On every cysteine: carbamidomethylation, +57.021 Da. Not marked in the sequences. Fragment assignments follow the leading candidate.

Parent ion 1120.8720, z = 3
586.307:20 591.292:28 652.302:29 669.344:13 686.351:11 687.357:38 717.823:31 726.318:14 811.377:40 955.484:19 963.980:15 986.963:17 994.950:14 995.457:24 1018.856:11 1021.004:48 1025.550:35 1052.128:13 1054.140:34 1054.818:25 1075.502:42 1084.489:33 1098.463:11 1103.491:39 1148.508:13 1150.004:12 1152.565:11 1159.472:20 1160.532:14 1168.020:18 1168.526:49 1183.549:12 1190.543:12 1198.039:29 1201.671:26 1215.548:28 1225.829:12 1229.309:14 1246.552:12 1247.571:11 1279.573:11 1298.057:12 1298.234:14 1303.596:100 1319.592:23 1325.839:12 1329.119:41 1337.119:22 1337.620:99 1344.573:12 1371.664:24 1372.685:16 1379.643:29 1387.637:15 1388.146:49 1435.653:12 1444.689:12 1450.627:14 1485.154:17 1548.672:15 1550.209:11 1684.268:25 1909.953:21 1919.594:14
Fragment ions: 1303.596 (y12); 1337.620 (y25^2 13C); 1388.146 (y26^2 13C); 1168.526 (y22^2 13C); 1075.502 (y10); 687.357 (b6); 1025.550 (b9); 652.302 (y12^2); 1215.548 (y23-H2O^2); 995.457 (y19^2 13C); 1337.119 (y25^2); 1909.953 (b18); 586.307 (b5); 1168.020 (y22^2); 1387.637 (y26^2); 1450.627 (y13); 994.950 (y19^2); 669.344 (b6-H2O); 1279.573 (y24-H2O^2)
Candidates, best first:
1. ETEIITPQISQMPVEAAAM[Oxidation]PMPQAQSTDSNK isolated at M+1 (confidence 55%)
Precursor neutral mass: 3359.594 Da (M+1 peak)

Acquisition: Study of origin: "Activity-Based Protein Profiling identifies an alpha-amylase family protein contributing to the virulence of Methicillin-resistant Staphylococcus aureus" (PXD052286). The sample originates from Staphylococcus aureus. Conditions of this sample: strain: USA300 JE2; material: cells; medium: tryptic soy agar with 100 mM MgCl2; time: 24 h growth; extract: streptavidin enrichment of probe-labelled proteins. Digestion protease: trypsin. Instrument: LTQ Orbitrap (fragmentation by CID).